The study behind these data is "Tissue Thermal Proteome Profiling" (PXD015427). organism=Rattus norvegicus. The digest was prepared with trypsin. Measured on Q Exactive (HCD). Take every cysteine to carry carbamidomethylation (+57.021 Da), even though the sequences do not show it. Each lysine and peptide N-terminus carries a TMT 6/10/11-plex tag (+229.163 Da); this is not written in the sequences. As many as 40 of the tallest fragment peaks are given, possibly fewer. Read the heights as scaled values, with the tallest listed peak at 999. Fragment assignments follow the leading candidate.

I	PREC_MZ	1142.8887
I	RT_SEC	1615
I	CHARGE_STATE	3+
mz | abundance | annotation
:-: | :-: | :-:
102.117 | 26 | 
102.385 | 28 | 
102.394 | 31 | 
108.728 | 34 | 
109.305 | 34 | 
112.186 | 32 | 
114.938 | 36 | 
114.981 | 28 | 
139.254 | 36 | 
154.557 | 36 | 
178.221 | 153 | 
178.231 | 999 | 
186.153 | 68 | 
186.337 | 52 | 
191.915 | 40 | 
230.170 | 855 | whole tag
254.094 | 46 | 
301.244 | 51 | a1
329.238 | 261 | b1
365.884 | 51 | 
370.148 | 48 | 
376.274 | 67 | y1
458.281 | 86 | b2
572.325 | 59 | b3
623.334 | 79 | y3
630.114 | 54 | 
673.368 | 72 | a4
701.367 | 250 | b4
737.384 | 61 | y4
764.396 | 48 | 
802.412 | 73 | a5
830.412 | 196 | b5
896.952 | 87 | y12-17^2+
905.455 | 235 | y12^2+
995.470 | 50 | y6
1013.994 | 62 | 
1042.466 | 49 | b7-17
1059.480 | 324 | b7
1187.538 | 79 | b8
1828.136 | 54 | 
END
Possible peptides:
* VENEENDQTLSEPGESSKEENCSK, probability 0.99
Monoisotopic mass: 3425.6349 Da
Error: +2.7 ppm
Intensity explained: 60%
Residues the ladder does not order: N6-D7, T9-E12, P13-K18, C22-S23